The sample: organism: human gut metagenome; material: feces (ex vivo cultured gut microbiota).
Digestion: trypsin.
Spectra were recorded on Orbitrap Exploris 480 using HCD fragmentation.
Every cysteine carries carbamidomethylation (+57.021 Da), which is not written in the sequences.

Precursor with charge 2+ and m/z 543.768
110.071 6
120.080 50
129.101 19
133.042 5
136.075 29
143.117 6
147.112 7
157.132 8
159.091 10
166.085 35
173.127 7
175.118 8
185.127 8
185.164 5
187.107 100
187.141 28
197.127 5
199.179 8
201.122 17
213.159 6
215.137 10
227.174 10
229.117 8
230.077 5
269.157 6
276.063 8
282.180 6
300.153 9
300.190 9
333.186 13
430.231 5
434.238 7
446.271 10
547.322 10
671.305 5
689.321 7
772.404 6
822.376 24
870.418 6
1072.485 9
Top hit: KYAALCDVF
Reliability: very strong, 98%
Theoretical neutral mass: 1085.5216 Da | Bond coverage: 4 of 8 | Precursor neutral mass: 1085.521 Da | Termini: one end was not made by the enzyme
Assigned peaks:
110.071 6 none
120.080 50 imm F
129.101 19 none
133.042 5 imm C(cam)
136.075 29 imm Y
143.117 6 none
147.112 7 none
157.132 8 none
159.091 10 none
166.085 35 y1
173.127 7 none
175.118 8 none
185.127 8 none
185.164 5 none
187.107 100 none
187.141 28 none
197.127 5 none
199.179 8 none
201.122 17 none
213.159 6 none
215.137 10 none
227.174 10 none
229.117 8 none
230.077 5 none
269.157 6 none
276.063 8 none
282.180 6 none
300.153 9 none
300.190 9 none
333.186 13 none
430.231 5 none
434.238 7 b4
446.271 10 none
547.322 10 b5
671.305 5 none
689.321 7 none
772.404 6 none
822.376 24 b7
870.418 6 none
1072.485 9 none